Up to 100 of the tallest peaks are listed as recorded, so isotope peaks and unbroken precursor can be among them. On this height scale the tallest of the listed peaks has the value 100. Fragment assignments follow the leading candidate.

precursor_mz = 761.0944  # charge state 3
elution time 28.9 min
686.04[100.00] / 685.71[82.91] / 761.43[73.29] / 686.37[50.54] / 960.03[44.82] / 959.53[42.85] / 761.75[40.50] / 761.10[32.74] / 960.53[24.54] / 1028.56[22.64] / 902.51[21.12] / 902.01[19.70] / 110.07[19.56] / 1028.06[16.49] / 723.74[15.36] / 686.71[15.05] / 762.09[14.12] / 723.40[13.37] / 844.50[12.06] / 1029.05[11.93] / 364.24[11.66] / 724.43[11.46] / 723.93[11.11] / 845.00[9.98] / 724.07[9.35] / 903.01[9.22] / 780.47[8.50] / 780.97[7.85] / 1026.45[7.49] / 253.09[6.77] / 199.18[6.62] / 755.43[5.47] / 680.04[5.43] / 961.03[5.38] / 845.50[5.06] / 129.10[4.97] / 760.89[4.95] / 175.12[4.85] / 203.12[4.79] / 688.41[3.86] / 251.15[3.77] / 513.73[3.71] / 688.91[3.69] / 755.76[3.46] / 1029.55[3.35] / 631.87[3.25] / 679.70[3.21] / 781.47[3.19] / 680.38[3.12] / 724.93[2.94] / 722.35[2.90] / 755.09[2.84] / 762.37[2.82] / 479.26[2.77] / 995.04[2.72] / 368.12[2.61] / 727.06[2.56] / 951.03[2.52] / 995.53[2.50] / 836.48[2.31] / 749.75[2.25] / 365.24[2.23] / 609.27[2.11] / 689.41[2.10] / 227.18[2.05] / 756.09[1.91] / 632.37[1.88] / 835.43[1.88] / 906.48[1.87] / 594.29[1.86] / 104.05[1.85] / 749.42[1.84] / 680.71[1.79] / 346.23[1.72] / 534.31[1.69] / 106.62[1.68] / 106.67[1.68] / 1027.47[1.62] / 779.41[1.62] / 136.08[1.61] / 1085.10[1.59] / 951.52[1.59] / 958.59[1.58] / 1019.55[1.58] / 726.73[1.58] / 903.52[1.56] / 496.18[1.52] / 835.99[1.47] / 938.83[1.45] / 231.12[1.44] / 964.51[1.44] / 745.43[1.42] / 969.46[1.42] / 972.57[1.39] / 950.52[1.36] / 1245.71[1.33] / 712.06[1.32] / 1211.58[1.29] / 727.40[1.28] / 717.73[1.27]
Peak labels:
* 175.12 = y1 +R
* 534.31 = y4 +PVY
* 631.87 = y11 2+
* 688.41 = y12 2+ +I
* 723.93 = y13 2+ +A
* 780.47 = y14 2+ +L
* 844.50 = y15 2+ +Q
* 902.01 = y16 2+ +D
* 959.53 = y17 2+ +D
* 1028.06 = y18 2+ +H
* 685.71 = y18 3+
* 723.40 = y19 3+ +L
* 227.18 = b2 +IL
* 364.24 = b3 +H
* 479.26 = b4 +D
* 594.29 = b5 +D
* 722.35 = b6 +Q
* 835.43 = b7 +L
* 906.48 = b8 +A
* 1019.55 = b9 +I
* 972.57 = b18 2+
* 1245.71 = y11-NH3
* 835.99 = y15-NH3 2+
* 950.52 = y17-H2O 2+
* 951.03 = y17-NH3 2+
* 346.23 = b3-H2O
* 199.18 = a2
* 755.09 = prec-H2O 3+
* 755.43 = prec-NH3 3+
* 761.10 = prec 3+
* 251.15 = int. LH
* 253.09 = int. HD
* 368.12 = int. HDD
* 496.18 = int. HDDQ
* 110.07 = H immonium
* 136.08 = Y immonium
* 365.24 = b3 13C
* 632.37 = y11 2+ 13C
* 686.04 = y18 3+ 13C
* 686.37 = y18 3+ 13C2
* 686.71 = y18 3+ 13C3
* 688.91 = y12 2+ 13C
* 689.41 = y12 2+ 13C2
* 723.74 = y19 3+ 13C
* 724.07 = y19 3+ 13C2
* 724.43 = y13 2+ 13C
* 724.93 = y13 2+ 13C2
* 755.76 = prec-NH3 3+ 13C
* 756.09 = prec-NH3 3+ 13C2
* 761.43 = prec 3+ 13C
* 780.97 = y14 2+ 13C
* 781.47 = y14 2+ 13C2
* 845.00 = y15 2+ 13C
* 845.50 = y15 2+ 13C2
* 902.51 = y16 2+ 13C
* 903.01 = y16 2+ 13C2
* 903.52 = y16 2+ 13C3
* 951.52 = y17-NH3 2+ 13C
* 960.03 = y17 2+ 13C
* 960.53 = y17 2+ 13C2
* 961.03 = y17 2+ 13C3
* 1028.56 = y18 2+ 13C
* 1029.05 = y18 2+ 13C2
* 1029.55 = y18 2+ 13C3
Candidate peptides:
- ILHDDQLAITATTVRVPVYR [99%]
Mods: none
Formula: C102H169N29O30
Calculated monoisotopic mass: 2280.2590 Da
Precursor mass error: +1.0 ppm
Share of listed intensity explained: 85%
Observed mass: 2280.261 Da

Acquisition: Biological source: Desulfofundulus sp. TPOSR. The sample: strain: TPOSR (DSM 110707); genome: GCF_011393055.1; material: cells; treatment: lactate (20 mM) as electron donor; time: mid-exponential phase. Protease for the digest: trypsin. The instrument in this experiment was Orbitrap Exploris 480; ions were fragmented by HCD.